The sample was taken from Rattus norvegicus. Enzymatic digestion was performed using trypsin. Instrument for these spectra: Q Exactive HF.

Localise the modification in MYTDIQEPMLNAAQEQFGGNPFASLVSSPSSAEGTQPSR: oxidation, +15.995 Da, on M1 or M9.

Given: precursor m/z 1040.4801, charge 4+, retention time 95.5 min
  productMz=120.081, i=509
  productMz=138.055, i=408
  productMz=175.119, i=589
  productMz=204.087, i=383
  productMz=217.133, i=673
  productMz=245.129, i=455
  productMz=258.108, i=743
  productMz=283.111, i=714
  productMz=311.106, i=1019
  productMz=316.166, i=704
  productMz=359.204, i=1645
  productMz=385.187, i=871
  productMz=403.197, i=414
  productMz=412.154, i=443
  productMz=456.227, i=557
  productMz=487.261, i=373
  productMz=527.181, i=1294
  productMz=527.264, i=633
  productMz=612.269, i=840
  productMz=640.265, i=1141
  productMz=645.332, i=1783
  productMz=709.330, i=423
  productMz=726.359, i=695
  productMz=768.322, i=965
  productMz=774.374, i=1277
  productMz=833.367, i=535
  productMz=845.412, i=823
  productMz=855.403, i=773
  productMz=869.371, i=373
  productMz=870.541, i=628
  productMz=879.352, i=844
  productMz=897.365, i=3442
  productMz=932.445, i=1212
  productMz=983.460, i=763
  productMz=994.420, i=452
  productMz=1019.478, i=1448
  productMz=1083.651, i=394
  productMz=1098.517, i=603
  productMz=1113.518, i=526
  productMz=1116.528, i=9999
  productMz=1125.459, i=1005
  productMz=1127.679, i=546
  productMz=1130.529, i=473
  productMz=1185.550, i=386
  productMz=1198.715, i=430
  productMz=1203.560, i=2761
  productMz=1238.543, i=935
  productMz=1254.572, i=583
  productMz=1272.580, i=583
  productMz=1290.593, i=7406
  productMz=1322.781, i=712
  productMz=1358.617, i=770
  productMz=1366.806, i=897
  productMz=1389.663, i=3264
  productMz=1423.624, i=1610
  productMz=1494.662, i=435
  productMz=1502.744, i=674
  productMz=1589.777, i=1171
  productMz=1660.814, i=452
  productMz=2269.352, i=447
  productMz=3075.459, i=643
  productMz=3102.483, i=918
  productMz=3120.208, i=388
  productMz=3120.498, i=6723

Result: site M1, M(ox)YTDIQEPMLNAAQEQFGGNPFASLVSSPSSAEGTQPSR. Checked against b4 at 527.181, b5 at 640.265 and b7 at 897.365: M1 fits, no fit for M9.

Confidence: almost certain
Peak identities:
m/z 120.08: imm. F
m/z 175.12: y1
m/z 217.13: internal PF-CO
m/z 245.13: internal PF
m/z 258.11: internal QE
m/z 283.11: a2
m/z 311.11: b2
m/z 316.17: internal PFA
m/z 359.20: y3
m/z 403.20: internal PFAS
m/z 412.15: b3
m/z 456.23: internal PMLN
m/z 487.26: y4
m/z 527.18: b4
m/z 527.26: internal PMLNA
m/z 612.27: a5
m/z 640.27: b5
m/z 645.33: y6
m/z 768.32: b6
m/z 774.37: y7
m/z 833.37: b7-CH4SO
m/z 845.41: y8
m/z 869.37: a7
m/z 879.35: b7-H2O
m/z 897.37: b7
m/z 932.45: y9
m/z 994.42: b8
m/z 1019.48: y10
m/z 1098.52: y11-H2O
m/z 1116.53: y11
m/z 1125.46: b9
m/z 1185.55: y12-H2O
m/z 1203.56: y12
m/z 1238.54: b10
m/z 1272.58: y13-H2O
m/z 1290.59: y13
m/z 1389.66: y14
m/z 1423.62: b12
m/z 1494.66: b13
m/z 1502.74: y15
m/z 1589.78: y16
m/z 1660.81: y17